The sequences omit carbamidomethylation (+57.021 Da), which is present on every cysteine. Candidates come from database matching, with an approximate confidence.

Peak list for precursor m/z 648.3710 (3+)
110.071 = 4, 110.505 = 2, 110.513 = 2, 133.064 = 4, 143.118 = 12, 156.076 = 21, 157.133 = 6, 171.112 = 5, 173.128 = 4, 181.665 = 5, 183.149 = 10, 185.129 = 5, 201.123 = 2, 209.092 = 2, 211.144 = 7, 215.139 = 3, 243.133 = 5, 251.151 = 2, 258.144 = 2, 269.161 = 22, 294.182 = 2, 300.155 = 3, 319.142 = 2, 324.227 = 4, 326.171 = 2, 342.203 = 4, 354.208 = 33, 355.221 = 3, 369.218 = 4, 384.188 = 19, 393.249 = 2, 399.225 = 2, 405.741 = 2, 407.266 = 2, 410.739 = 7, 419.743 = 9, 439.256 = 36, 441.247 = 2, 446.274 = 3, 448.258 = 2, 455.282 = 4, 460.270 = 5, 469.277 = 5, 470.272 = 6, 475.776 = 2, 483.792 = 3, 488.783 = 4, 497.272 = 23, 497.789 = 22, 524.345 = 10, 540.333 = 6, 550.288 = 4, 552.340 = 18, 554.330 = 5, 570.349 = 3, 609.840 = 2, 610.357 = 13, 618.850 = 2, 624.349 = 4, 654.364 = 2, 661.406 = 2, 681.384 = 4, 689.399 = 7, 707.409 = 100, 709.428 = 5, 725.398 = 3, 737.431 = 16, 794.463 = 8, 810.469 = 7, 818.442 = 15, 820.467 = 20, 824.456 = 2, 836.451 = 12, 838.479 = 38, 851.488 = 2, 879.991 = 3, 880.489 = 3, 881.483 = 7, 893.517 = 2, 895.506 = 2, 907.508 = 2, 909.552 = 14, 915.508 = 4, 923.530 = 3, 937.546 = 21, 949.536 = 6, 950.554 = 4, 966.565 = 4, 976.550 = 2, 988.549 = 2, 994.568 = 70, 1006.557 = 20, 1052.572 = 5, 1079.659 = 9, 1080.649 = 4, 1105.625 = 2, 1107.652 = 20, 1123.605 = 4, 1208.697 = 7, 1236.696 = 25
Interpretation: IAERPGLTVGLEPLLDLH, 0.99
PTMs: none; Matched intensity: 84%; Cleavages seen: 15 of 17; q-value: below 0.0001; Measured neutral mass: 1942.091 Da; Order not fixed by the main ion series: E3-R4, P5-G6
Fragment assignments:
110.071: imm H
143.118: internal GL-28
156.076: y1
157.133: a2
171.112: internal GL
173.128: internal TV-28
183.149: internal PL-28
185.129: b2
201.123: internal TV
211.144: internal PL
215.139: internal LT
243.133: internal LE
251.151: y2-18
258.144: internal TVG
269.161: y2
300.155: internal GLE
324.227: internal PLL
342.203: internal LLD
354.208: y6^2
369.218: b7^2
384.188: y3
399.225: internal VGLE
410.739: b8-18^2
419.743: b8^2
439.256: internal PLLD
460.270: b9-18^2
469.277: b9^2
470.272: b4
488.783: b10-18^2
497.272: y4
497.789: b10^2
552.340: internal PLLDL
554.330: b11^2
609.840: b12-18^2
610.357: y5
618.850: b12^2
624.349: b6
689.399: y6-18
707.409: y6
737.431: b7
818.442: y7-18
820.467: b8-18
836.451: y7
838.479: b8
879.991: y16^2
880.489: y16^2 isotope
909.552: a9
915.508: y17^2
937.546: b9
949.536: y8
976.550: b10-18
988.549: y9-18
994.568: b10
1006.557: y9
1079.659: a11
1105.625: y10
1107.652: b11
1208.697: a12
1236.696: b12

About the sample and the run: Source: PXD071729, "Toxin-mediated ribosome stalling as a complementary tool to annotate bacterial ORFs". Species of origin: Mycobacterium tuberculosis H37Rv. Peptides were generated by digestion with trypsin. Instrument | Orbitrap Eclipse.